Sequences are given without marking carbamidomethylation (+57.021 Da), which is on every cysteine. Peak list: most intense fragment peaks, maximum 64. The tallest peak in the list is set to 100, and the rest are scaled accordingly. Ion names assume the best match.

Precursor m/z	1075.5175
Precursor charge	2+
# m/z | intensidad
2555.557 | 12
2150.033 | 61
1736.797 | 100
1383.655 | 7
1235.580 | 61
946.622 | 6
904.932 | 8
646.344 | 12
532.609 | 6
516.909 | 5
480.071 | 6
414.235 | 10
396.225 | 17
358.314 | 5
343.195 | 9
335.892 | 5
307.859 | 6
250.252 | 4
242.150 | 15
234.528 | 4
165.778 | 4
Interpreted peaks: 242.150 is b2+, 343.195 is b3+, 396.225 is b4-H2O+, 414.235 is b4+, 646.344 is y6+, 1235.580 is y11+, 1736.797 is y15+, 2150.033 is p+
Proposed peptides:
* LQTAPEQFPSEEFPVSESK, 90%
Mods: none
Backbone bonds with an ion: 5 of 18
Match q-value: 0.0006
Protein match: HECT domain E3 ubiquitin protein ligase 4 (Hectd4, E9Q2E4)
Residues: 2985-3003
Residues the ladder does not order: L1-Q2, P5-F8, P9-F13, P14-K19

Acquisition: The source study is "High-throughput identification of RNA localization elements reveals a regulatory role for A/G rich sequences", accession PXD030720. The sample material stems from Mus musculus. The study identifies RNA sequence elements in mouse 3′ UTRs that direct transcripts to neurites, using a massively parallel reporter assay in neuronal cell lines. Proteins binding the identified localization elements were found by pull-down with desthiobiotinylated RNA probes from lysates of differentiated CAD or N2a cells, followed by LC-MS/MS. Recorded for this sample: material: RNA pull-down eluate from differentiated neuronal cell lysate; extract: desthiobiotinylated RNA affinity purification. Proteins were proteolysed with trypsin. The instrument was Q Exactive HF. Fragments with a clear isotope pattern were recalculated as singly charged ions.